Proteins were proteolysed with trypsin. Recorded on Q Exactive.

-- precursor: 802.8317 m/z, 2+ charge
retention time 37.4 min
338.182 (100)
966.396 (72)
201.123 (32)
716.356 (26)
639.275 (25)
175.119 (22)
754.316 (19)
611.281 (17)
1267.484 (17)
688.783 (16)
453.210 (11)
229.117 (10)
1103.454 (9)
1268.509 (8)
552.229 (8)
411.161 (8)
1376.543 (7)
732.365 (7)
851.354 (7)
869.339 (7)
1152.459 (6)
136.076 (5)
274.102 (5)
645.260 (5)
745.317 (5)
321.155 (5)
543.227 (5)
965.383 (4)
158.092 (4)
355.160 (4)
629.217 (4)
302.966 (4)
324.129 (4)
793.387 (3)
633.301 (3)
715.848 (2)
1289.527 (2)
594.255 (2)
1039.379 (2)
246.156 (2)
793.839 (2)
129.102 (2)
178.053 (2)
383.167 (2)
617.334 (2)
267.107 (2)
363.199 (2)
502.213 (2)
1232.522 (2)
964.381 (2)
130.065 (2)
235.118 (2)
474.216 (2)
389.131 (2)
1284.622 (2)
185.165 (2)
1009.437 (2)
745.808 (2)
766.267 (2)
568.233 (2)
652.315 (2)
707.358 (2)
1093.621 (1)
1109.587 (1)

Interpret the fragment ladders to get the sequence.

At charge 2+, a precursor m/z of 802.8317 gives a neutral mass of 1603.649 Da.

Here is the y series, read from the C-terminus and starting from water plus a proton (19.018):
y1 175.119: +156.101 = R
y2 338.182: +163.063 = Y
y3 453.210: +115.028 = D
y4 568.233: +115.023 = D
y5 754.316: +186.083 = W
y6 869.339: +115.023 = D
y7 966.396: +97.057 = P
y8 1103.454: +137.058 = H
y? 1289.527: +186.073 = a gap that could be W, or A + D, or E + G
y? 1376.543: +87.016 = S
Step from the last y ion to MH+: 228.11 = a gap that could be D + L/I, or E + V, or M + P

Stepping through the b ions from the N-terminus, beginning from a proton (1.007):
b2 229.117: +228.110 = a gap that could be D + L/I, or E + V, or M + P
b? 502.213: +273.096 = a gap that could be C(+57.02) + L/I, or S + W
b? 639.275: +137.062 = H
b? 851.354: +212.079 = a gap that could be D + P
b? 1152.459: +301.105 = a gap that could be D + W
b? 1267.484: +115.025 = D
Taking water and the last b ion from MH+ leaves 319.16 = a gap that could be R + Y

Reading, N- to C-terminus: {228.110}S{186.073}HPDWDDYR (unresolved stretches are given as masses).

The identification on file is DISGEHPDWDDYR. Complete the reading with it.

228.110 Da is DI, whose residues add up to 228.111.
186.073 Da is GE, whose residues add up to 186.064.
Whole peptide: calculated 1603.654 Da, measured 1603.649.

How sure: firm
Peak identities: {"136.076": "Imm-Y", "158.092": "y1-NH3", "175.119": "y1", "201.123": "a2", "229.117": "b2", "235.118": "int. HP", "267.107": "int. EH", "274.102": "int. SGE", "321.155": "y2-NH3", "324.129": "int. GEH", "338.182": "y2", "355.160": "b4-H2O", "411.161": "int. SGEH", "453.210": "y3", "474.216": "a5", "502.213": "b5", "543.227": "y8-H2O 2+", "552.229": "y8 2+", "568.233": "y4", "611.281": "a6", "629.217": "int. PDWDD", "639.275": "b6", "645.260": "y10 2+", "688.783": "y11 2+", "745.317": "y12 2+", "754.316": "y5", "793.839": "p-H2O 2+", "851.354": "b8", "869.339": "y6", "966.396": "y7", "1103.454": "y8", "1152.459": "b10", "1267.484": "b11", "1289.527": "y10", "1376.543": "y11"}